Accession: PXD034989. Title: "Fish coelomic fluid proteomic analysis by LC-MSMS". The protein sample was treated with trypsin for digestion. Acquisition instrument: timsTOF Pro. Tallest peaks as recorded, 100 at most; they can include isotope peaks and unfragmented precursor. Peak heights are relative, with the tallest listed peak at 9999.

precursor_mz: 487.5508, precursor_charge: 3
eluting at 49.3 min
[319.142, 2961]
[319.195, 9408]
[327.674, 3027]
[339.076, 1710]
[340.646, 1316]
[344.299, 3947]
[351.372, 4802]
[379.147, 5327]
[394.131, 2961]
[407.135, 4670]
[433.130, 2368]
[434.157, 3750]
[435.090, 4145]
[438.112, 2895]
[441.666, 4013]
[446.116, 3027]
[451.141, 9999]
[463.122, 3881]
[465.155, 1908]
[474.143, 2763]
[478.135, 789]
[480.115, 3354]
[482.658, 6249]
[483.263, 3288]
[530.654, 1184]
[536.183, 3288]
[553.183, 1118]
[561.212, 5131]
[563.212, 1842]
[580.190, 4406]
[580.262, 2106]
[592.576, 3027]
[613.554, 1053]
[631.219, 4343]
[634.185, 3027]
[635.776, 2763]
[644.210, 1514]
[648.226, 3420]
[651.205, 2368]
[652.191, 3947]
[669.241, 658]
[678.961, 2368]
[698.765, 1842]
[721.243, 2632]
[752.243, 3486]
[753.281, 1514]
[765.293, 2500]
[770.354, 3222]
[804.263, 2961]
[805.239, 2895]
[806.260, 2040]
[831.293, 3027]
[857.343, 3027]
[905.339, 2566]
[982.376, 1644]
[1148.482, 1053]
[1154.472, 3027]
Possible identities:
  (+42.01)-GC(+57.02)FEDRSTFATK (very low)
Measured neutral mass: 1459.631 Da
Interpreted peaks:
| m/z | ion |
|---|---|
| 319.195 | y3+ |
| 327.674 | y6++ |
| 407.135 | b3+ |
| 651.205 | b5+ |
| 563.212 | b9-NH3++ |